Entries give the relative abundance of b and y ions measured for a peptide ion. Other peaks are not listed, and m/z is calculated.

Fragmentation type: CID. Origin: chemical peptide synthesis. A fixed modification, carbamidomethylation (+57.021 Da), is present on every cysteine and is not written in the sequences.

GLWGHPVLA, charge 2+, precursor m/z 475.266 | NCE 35
171.113	6	b2
203.139	9	y2
276.140	2	b5 2+
357.192	5	b3
374.200	1	b7 2+
390.214	46	y7 2+
399.260	6	y4
430.742	100	b8 2+
446.756	1	y8 2+
536.319	1	y5
551.273	6	b5
593.341	18	y6
747.394	18	b7
779.420	32	y7
860.478	20	b8

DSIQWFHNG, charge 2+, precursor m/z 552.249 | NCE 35
190.082	2	y2
203.066	3	b2
316.150	17	b3
327.141	34	y3
330.648	2	y5 2+
394.677	6	y6 2+
444.209	22	b4
451.219	50	y7 2+
457.711	1	b7 2+
474.210	65	y4
494.735	15	y8 2+
514.733	21	b8 2+
630.288	28	b5
660.289	100	y5
777.357	28	b6
788.347	76	y6
901.432	11	y7
914.416	6	b7

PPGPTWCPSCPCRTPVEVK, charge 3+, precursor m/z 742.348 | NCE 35
246.181	5	y2
450.235	1	b5
543.292	3	y9 2+
571.345	2	y5
623.308	2	y10 2+
636.314	3	b6
666.824	5	y11 2+
672.393	2	y6
715.350	18	y12 2+
777.326	4	b13 2+
795.365	6	y13 2+
796.345	7	b7
828.494	7	y7
876.376	2	b15 2+
888.405	6	y14 2+
893.397	3	b8
925.910	15	b16 2+
938.929	3	y15 2+
980.429	3	b9
987.455	6	y16 2+
988.524	3	y8
990.432	100	b17 2+
1015.966	10	y17 2+
1039.966	24	b18 2+
1064.492	8	y18 2+
1085.577	3	y9
1140.460	2	b10

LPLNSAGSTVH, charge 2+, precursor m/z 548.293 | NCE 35
156.077	6	y1
211.144	8	b2
255.145	3	y2
286.145	1	y6 2+
324.228	4	b3
329.661	1	y7 2+
356.193	3	y3
386.683	2	y8 2+
438.271	7	b4
443.225	6	y4
491.751	100	y10 2+
500.246	25	y5
525.303	15	b5
571.283	13	y6
596.340	3	b6
653.362	4	b7
658.315	19	y7
740.394	4	b8
772.358	27	y8
841.441	2	b9
885.442	22	y9
940.510	14	b10
982.495	4	y10

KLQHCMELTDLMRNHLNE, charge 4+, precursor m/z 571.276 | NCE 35
185.626	2	b3 2+
242.186	2	b2
254.156	2	b4 2+
261.468	1	y6 3+
262.103	12	y2
334.171	6	b5 2+
370.245	2	b3
375.187	4	y3
391.699	3	y6 2+
399.691	8	b6 2+
457.219	2	y7 2+
464.212	12	b7 2+
495.577	3	y12 3+
507.304	17	b4
512.246	6	y4
513.761	22	y8 2+
520.754	7	b8 2+
539.257	11	y13 3+
552.939	2	b13 3+
590.953	3	b14 3+
592.601	12	y14 3+
621.798	39	y10 2+
626.289	6	y5
628.792	15	b10 2+
636.639	42	b15 3+
638.287	12	y15 3+
667.334	2	b5
674.334	36	b16 3+
678.340	25	y11 2+
680.973	3	y16 3+
685.334	4	b11 2+
712.348	100	b17 3+
718.668	41	y17 3+
742.862	31	y12 2+
750.854	2	b12 2+
782.390	14	y6
798.375	2	b6
808.382	16	y13 2+
828.905	1	b13 2+
885.926	10	b14 2+
888.397	10	y14 2+
913.431	2	y7
927.418	1	b7
954.456	21	b15 2+
956.927	3	y15 2+

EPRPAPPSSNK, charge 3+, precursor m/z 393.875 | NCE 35
266.640	16	y5 2+
315.166	68	y6 2+
435.220	12	y4
532.273	100	y5
629.325	8	y6

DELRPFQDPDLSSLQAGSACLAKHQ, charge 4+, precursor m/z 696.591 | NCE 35
245.077	6	b2
358.161	2	b3
443.725	13	b7 2+
457.729	1	y8 2+
486.240	3	y9 2+
501.238	12	b8 2+
514.262	11	b4
521.759	2	y10 2+
524.272	3	y15 3+
549.764	4	b9 2+
585.788	10	y11 2+
594.965	100	y17 3+
607.278	9	b10 2+
633.307	19	y18 3+
642.330	13	y12 2+
663.820	25	b11 2+
675.993	8	y19 3+
685.846	15	y13 2+
707.336	4	b12 2+
729.362	41	y14 2+
750.852	2	b13 2+
756.382	2	y6
757.367	23	y21 3+
758.383	8	b6
785.904	9	y15 2+
807.394	4	b14 2+
809.401	15	y22 3+
834.076	2	b23 3+
843.417	11	y16 2+
847.096	49	y23 3+
871.423	1	b15 2+
879.762	4	b24 3+
886.442	12	b7
890.110	2	y24 3+
891.944	54	y17 2+
906.942	3	b16 2+
914.451	4	y8
935.453	2	b17 2+
949.457	25	y18 2+
971.473	12	y9
1001.469	27	b8
1013.487	2	y19 2+
1213.548	2	b10

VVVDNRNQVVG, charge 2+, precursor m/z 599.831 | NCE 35
175.108	2	y2
199.144	3	b2
274.176	2	y3
298.213	1	b3
413.239	2	b4
463.246	26	b8 2+
500.762	8	y9 2+
512.780	100	b9 2+
562.315	77	b10 2+
683.383	2	b6
786.422	2	y7
797.426	1	b7
901.449	5	y8
925.485	8	b8
1000.517	6	y9
1024.553	19	b9

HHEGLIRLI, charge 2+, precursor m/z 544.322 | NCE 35
257.689	14	y4 2+
275.125	28	b2
401.287	4	y3
404.168	3	b3
422.233	7	b7 2+
475.793	100	y8 2+
478.775	14	b8 2+
514.371	5	y4
574.273	2	b5
627.455	1	y5
684.477	29	y6
687.357	2	b6
813.519	58	y7
950.578	6	y8

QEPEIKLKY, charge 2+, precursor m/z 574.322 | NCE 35
182.081	12	y1
258.108	29	b2
310.176	10	y2
355.161	32	b3
397.245	1	y6 2+
419.737	1	b7 2+
423.260	11	y3
445.771	52	y7 2+
484.204	48	b4
510.292	7	y8 2+
551.355	22	y4
597.288	4	b5
664.439	18	y5
725.383	2	b6
793.482	2	y6
838.467	6	b7
890.535	100	y7
966.562	6	b8
1019.577	2	y8

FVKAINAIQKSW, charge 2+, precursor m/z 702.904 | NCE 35
205.097	1	y1
247.144	2	b2
292.129	7	y2
366.706	2	y6 2+
375.239	3	b3
420.224	11	y3
429.266	2	b8 2+
446.276	11	b4
480.269	2	y8 2+
493.295	2	b9 2+
548.283	12	y4
557.343	6	b10 2+
559.360	13	b5
579.835	36	y10 2+
600.859	100	b11 2+
629.369	7	y11 2+
661.367	11	y5
673.403	11	b6
732.404	9	y6
744.440	9	b7
846.447	22	y7
857.524	21	b8
959.531	14	y8
985.583	19	b9
1030.568	21	y9
1113.678	15	b10
1158.663	5	y10
1200.710	4	b11